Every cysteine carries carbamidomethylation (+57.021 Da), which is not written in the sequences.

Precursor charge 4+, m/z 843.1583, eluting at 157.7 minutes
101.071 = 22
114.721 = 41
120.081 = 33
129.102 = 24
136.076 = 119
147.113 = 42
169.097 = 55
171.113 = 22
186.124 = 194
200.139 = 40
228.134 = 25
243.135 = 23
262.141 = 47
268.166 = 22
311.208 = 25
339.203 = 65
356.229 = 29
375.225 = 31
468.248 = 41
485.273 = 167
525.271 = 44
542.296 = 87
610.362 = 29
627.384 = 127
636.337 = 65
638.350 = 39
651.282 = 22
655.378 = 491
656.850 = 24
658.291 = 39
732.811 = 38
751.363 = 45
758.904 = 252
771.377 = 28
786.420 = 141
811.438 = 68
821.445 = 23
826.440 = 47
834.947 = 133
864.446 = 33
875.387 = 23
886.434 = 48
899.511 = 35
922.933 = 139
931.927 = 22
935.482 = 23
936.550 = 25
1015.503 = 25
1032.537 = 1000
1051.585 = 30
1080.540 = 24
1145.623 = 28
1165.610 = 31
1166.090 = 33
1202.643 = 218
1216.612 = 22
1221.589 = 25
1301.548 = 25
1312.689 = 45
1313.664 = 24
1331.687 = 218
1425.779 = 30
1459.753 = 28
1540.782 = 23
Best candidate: IEINQTGTTLYYQPGLLYGGSLEHDCSPSR
Estimated confidence: 60%
Runners-up: none
Precursor neutral mass: 3368.604 Da
What each peak is: {"y12": 1301.548, "y12^2": 651.282, "y13^2 +Y": 732.811, "y17^2": 922.933, "b2 +IE": 243.135, "b11-H2O": 1216.612, "imm(Q)": 101.071, "imm(Y)": 136.076}

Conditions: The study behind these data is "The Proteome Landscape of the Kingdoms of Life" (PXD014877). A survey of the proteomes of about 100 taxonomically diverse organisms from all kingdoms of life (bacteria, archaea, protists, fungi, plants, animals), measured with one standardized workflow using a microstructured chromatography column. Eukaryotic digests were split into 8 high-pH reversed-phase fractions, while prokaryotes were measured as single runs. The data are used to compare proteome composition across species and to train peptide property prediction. Conditions of this sample: organism: Gallus gallus; fraction: high-pH fraction 7. The enzyme used for digestion was trypsin. The measurements used Q Exactive as the mass spectrometer and HCD for fragmentation.